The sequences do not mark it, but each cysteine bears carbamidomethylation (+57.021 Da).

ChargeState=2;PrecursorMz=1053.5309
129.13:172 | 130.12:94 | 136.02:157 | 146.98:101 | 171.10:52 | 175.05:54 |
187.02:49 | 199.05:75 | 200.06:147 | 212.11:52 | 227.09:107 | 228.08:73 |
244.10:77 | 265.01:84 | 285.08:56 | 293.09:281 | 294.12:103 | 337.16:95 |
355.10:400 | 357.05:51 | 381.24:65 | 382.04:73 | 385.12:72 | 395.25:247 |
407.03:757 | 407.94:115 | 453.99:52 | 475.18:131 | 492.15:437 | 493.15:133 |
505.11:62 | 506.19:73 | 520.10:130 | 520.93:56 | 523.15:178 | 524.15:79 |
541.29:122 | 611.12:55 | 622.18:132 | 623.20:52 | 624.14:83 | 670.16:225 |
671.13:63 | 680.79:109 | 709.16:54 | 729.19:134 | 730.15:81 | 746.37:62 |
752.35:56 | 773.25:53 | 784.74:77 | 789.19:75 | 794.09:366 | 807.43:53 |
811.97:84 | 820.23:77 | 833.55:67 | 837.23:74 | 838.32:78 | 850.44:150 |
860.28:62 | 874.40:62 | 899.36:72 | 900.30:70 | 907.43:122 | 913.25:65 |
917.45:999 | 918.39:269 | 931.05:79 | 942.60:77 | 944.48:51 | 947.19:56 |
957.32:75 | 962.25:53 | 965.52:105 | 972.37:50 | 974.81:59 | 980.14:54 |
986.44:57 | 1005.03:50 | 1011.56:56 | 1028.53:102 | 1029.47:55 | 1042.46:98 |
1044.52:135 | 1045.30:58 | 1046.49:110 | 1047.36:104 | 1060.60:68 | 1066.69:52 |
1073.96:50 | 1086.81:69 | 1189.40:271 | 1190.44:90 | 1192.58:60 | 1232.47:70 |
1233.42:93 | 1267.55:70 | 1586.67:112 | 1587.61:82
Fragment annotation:
146.98: y1
395.25: y3
523.15: y4
622.18: y5
820.23: y7
917.45: y8
1046.49: y9
1232.47: y10
680.79: y11++
1586.67: y13
794.09: y13++
850.44: y14++
907.43: y15++
293.09: b2
407.03: b3
520.10: b4
874.40: b7
1189.40: b9
505.11: y4-H2O
506.19: y4-NH3
899.36: y8-H2O
729.19: b6-NH3
1042.46: b8-H2O
265.01: a2
492.15: a4
1044.52: parent-H2O++
407.94: b3 isotope
520.93: b4 isotope
524.15: y4 isotope
623.20: y5 isotope
730.15: b6-NH3 isotope
918.39: y8 isotope
1190.44: b9 isotope
1587.61: y13 isotope
Best candidate: YENIPEKWEPPTVQTFK, 0.99
Mods: none
Monoisotopic mass: 2105.0470 Da
Precursor error: +0.1 ppm
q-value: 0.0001
Taxon: Drosophila melanogaster
Residues the ladder does not order: Y1-E2, P5-E6, P11-T12, T15-F16

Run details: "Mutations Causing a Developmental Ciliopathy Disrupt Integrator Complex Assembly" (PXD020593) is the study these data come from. Organisms in this study: Drosophila melanogaster and Homo sapiens. Conditions of this sample: strain: S2. The digesting enzyme was trypsin. MS instrument: Orbitrap Fusion. MS2 resolution: low (0.5 m/z tolerance).